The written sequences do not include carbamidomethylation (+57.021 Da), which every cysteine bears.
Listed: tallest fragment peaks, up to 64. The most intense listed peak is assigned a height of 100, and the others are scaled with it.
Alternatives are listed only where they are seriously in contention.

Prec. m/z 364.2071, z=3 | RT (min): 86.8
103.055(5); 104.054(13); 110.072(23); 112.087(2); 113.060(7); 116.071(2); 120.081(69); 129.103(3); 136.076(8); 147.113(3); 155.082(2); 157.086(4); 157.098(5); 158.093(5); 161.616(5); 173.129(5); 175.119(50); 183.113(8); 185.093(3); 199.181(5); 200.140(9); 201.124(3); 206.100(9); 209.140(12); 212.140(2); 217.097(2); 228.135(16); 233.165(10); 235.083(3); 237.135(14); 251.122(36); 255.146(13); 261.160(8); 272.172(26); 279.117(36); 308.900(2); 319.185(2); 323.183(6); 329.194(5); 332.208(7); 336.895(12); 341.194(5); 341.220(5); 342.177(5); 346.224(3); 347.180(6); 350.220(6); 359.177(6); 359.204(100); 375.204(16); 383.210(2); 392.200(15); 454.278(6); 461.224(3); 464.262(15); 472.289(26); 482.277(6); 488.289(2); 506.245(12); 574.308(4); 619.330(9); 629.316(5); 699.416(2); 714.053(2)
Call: MFLNLLSPR
Posterior probability: 0.99
Other contenders: none close
Precursor error: -0.9 ppm
Share of listed intensity explained: 71%
Cleavages seen: 7 of 8
Organism: Homo sapiens
Order taken from the database: M1-F2
Peak assignments:
103.055(5) (unassigned); 104.054(13) (Imm-M); 110.072(23) (unassigned); 112.087(2) (Imm-R-NH3); 113.060(7) (unassigned); 116.071(2) (unassigned); 120.081(69) (Imm-F); 129.103(3) (unassigned); 136.076(8) (unassigned); 147.113(3) (unassigned); 155.082(2) (unassigned); 157.086(4) (unassigned); 157.098(5) (internal SP-CO); 158.093(5) (y1-NH3); 161.616(5) (unassigned); 173.129(5) (internal LS-CO); 175.119(50) (y1); 183.113(8) (internal LS-H2O); 185.093(3) (internal SP); 199.181(5) (unassigned); 200.140(9) (unassigned); 201.124(3) (internal LS); 206.100(9) (unassigned); 209.140(12) (unassigned); 212.140(2) (unassigned); 217.097(2) (unassigned); 228.135(16) (y4-NH3++); 233.165(10) (internal FL-CO); 235.083(3) (unassigned); 237.135(14) (unassigned); 251.122(36) (a2); 255.146(13) (y2-NH3); 261.160(8) (internal FL); 272.172(26) (y2); 279.117(36) (b2); 308.900(2) (unassigned); 319.185(2) (unassigned); 323.183(6) (unassigned); 329.194(5) (unassigned); 332.208(7) (unassigned); 336.895(12) (unassigned); 341.194(5) (y3-H2O); 341.220(5) (internal LNL); 342.177(5) (y3-NH3); 346.224(3) (unassigned); 347.180(6) (unassigned); 350.220(6) (unassigned); 359.177(6) (unassigned); 359.204(100) (y3); 375.204(16) (internal FLN); 383.210(2) (unassigned); 392.200(15) (b3); 454.278(6) (y4-H2O); 461.224(3) (unassigned); 464.262(15) (unassigned); 472.289(26) (y4); 482.277(6) (unassigned); 488.289(2) (internal FLNL); 506.245(12) (b4); 574.308(4) (unassigned); 619.330(9) (b5); 629.316(5) (unassigned); 699.416(2) (y6); 714.053(2) (unassigned)

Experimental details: This sample is of Homo sapiens origin. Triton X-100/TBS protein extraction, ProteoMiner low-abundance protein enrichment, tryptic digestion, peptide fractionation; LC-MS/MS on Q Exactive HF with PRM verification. Sample conditions: material: bladder tissue; method: LC-MS/MS, Q Exactive HF. Enzyme: trypsin. For these spectra the fragmentation method was HCD.